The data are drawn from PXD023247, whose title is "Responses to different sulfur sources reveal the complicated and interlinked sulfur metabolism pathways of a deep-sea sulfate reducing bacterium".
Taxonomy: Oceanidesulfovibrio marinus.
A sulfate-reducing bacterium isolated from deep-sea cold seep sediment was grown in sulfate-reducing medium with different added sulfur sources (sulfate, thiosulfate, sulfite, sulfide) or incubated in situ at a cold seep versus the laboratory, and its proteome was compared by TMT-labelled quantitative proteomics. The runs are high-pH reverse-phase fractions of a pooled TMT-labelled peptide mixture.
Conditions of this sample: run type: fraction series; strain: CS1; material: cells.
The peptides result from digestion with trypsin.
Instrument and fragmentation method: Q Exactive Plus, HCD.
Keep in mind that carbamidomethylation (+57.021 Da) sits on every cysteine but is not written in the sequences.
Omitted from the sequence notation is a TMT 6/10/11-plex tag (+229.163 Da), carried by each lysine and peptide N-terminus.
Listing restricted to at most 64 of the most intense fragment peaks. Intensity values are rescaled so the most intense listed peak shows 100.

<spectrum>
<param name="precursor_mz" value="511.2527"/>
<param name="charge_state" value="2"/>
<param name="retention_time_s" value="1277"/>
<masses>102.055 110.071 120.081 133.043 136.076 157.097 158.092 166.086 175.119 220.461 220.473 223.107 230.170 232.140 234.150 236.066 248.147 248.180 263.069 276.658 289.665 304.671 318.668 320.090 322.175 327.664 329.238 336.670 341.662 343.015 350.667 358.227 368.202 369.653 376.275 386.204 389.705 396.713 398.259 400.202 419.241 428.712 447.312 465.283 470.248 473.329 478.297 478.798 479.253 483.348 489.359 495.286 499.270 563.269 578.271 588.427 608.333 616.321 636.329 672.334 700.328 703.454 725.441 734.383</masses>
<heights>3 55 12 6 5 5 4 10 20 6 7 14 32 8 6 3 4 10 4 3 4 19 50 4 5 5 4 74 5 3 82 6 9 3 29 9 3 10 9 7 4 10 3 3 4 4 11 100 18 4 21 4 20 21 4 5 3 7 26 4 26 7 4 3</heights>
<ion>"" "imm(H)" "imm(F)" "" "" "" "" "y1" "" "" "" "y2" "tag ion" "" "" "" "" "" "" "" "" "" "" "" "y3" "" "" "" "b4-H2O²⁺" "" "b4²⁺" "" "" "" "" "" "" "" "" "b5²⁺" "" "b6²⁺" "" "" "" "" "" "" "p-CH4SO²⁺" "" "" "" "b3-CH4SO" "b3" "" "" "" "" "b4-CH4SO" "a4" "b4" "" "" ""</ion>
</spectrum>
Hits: {"M[+15.9949]ADHVGF": "good"}
Chemical formula: C42[13C]4H69N10[15N]O13S
Intensity explained: 40%
Backbone bonds with an ion: 4 of 6
Termini: one end was not made by the enzyme